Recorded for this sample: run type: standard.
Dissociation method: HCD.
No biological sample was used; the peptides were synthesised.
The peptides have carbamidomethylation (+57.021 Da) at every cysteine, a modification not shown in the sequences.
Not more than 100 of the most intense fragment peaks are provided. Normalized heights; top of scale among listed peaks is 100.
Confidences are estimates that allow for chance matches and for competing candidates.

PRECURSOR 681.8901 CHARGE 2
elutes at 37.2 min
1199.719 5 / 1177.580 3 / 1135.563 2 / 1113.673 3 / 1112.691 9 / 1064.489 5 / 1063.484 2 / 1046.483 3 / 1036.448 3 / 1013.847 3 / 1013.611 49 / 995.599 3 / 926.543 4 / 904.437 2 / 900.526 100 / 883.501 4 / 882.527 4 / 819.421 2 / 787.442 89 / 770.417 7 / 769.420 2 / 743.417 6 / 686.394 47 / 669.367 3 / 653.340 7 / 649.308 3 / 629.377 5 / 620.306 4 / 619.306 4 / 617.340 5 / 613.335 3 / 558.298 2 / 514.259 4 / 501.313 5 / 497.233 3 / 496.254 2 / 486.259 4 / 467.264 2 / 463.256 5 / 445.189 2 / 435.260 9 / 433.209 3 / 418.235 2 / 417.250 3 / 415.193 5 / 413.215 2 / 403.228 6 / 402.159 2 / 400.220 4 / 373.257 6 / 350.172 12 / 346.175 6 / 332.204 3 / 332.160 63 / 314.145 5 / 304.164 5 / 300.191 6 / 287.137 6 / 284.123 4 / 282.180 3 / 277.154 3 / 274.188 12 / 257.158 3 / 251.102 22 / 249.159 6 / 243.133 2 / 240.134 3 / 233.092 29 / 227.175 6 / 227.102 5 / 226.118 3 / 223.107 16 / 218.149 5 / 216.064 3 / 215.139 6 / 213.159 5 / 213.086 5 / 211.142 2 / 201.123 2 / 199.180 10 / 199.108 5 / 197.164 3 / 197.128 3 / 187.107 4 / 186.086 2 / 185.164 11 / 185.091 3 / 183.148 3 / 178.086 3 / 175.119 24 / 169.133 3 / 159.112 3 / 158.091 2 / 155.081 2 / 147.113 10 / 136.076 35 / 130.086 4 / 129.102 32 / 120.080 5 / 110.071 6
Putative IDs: {"YSVIITGQQVVR": "very strong, 99%"}
Chemical formula: C61H103N17O18 | Mass error: -0.8 ppm | Explained intensity: 72% | Cleavages seen: 11 of 11 | Precursor neutral mass: 1361.766 Da | Order taken from the database: none
Assigned peaks:
175.119,y1
274.188,y2
373.257,y3
501.313,y4
629.377,y5
686.394,y6
787.442,y7
900.526,y8
1013.611,y9
1199.719,y11
251.102,b2
350.172,b3
463.256,b4
158.091,y1-NH3
257.158,y2-NH3
669.367,y6-NH3
770.417,y7-NH3
883.501,y8-NH3
995.599,y9-H2O
233.092,b2-H2O
332.160,b3-H2O
223.107,a2
435.260,a4
159.112,internal SV-CO
185.164,internal VI-CO
186.086,internal GQ
187.107,internal SV
197.128,internal IT-H2O
199.180,internal II-CO
213.159,internal VI
215.139,internal IT
227.175,internal II
282.180,internal SVI-H2O
287.137,internal TGQ
300.191,internal SVI
314.145,internal GQQ
400.220,internal ITGQ
413.215,internal GQQV
415.193,internal TGQQ
136.076,imm. Y